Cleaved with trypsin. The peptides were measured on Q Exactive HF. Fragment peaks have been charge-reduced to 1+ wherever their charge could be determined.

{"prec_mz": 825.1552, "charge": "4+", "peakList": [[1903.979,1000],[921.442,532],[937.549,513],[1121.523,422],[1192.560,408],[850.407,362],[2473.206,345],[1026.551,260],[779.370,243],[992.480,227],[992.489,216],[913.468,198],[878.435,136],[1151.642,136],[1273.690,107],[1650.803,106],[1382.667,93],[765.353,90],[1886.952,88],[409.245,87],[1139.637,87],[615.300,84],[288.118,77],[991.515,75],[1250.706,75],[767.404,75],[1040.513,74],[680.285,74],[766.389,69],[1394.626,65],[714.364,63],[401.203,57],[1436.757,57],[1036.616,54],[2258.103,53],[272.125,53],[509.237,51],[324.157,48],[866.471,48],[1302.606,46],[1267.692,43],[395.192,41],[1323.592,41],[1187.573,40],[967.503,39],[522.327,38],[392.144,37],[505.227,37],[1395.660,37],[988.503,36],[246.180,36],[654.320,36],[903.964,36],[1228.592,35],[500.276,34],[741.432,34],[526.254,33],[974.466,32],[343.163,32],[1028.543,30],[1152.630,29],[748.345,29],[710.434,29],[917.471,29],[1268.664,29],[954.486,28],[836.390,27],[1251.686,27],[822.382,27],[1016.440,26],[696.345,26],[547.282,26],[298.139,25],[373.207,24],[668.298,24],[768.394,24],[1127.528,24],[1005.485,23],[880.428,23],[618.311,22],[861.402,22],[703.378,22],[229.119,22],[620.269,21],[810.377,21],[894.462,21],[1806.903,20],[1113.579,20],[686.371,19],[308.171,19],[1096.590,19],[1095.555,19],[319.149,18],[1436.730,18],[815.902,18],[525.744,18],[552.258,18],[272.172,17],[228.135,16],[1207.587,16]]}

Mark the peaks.
y2 +VK at 246.18 | y3 +Y at 409.25 | y4 +I at 522.33 | y6 +ED at 766.39 | y7 +F at 913.47 | y8 +L at 1026.55 | y9 +I at 1139.64 | y10 +Q at 1267.69 | y15 at 1806.90 | y15++ at 903.96 | y16 +P at 1903.98 | b3 +AHV at 308.17 | b7 at 779.37 | b8 +A at 850.41 | b9 +A at 921.44 | b10 +A at 992.48 | b11 +E at 1121.52 | b12 +A at 1192.56 | b13 +M at 1323.59 | b14 +A at 1394.63 | y16-NH3 at 1886.95 | b10-H2O at 974.47 | b11-H2O++ at 552.26 | b22-H2O++ at 1127.53 | int. EV at 229.12 | int. AAE at 272.13 | int. PEA at 298.14 | int. PPE at 324.16 | int. VNE at 343.16 | int. FED at 392.14 | int. APPE at 395.19 | int. LFED at 505.23 | int. PPEAN at 509.24 | int. PEANQQ at 668.30

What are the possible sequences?
AHVNEEVAAAEAMAPPEANQQILFEDIYVK
Conf.: secure, 99%

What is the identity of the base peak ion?
The peak at m/z 1903.979 is the ion y16, which here means the last 16 residues (PPEANQQILFEDIYVK), charge 1+.

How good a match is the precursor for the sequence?
Error -3.2 ppm vs. calculated m/z 825.1579.

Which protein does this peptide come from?
Pyruvate dehydrogenase E1 component subunit alpha, mitochondrial (SMACR_05316, A0A8S8ZWJ1), residues 370 to 399.

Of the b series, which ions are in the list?
b3, b7, b8, b9, b10, b11, b12, b13 and b14.